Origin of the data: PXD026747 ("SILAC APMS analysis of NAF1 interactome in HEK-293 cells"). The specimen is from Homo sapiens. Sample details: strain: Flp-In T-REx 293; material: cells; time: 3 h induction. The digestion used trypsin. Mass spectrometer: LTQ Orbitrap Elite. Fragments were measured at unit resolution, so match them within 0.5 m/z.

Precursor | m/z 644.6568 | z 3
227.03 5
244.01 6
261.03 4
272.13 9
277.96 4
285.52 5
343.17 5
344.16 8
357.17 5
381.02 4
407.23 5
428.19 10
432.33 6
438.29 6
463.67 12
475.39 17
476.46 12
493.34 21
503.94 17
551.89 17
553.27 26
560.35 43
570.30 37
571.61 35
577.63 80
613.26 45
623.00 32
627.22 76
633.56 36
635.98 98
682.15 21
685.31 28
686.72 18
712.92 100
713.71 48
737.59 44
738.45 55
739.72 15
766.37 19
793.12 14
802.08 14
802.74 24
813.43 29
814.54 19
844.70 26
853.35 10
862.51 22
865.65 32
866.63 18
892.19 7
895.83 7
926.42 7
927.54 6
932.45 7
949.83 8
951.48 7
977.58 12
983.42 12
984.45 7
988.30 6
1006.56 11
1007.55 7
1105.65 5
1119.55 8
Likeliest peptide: SDPNQHLTIIQDPEYR[Label:13C(6)]
Match probability: 0.90
Mods: a heavy SILAC label on R16
Formula: C77[13C]6H128N24O29
Mass error: +0.3 ppm
Explained intensity: 36%
Cleavages seen: 7 of 15
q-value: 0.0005
From protein: Glycogen debranching enzyme (AGL, P35573)
Protein positions: 327-342
Protein's organism: Homo sapiens
Stretches of unproven order: S1-D2, P3-H6, L7-I9, P13-E14, Y15-R16
Peak labels: [(272.13, "a3"), (343.17, "y5^2+"), (344.16, "y2"), (407.23, "y6^2+"), (438.29, "b8-18^2+"), (463.67, "y7^2+"), (503.94, "b9^2+"), (553.27, "y4-17"), (560.35, "b10^2+"), (570.30, "y4"), (577.63, "y14^3+"), (627.22, "y10^2+"), (682.15, "b12^2+"), (685.31, "y5"), (813.43, "y6"), (814.54, "y6 iso1"), (865.65, "y14^2+"), (926.42, "y7"), (1006.56, "b9"), (1007.55, "b9 iso1"), (1119.55, "b10")]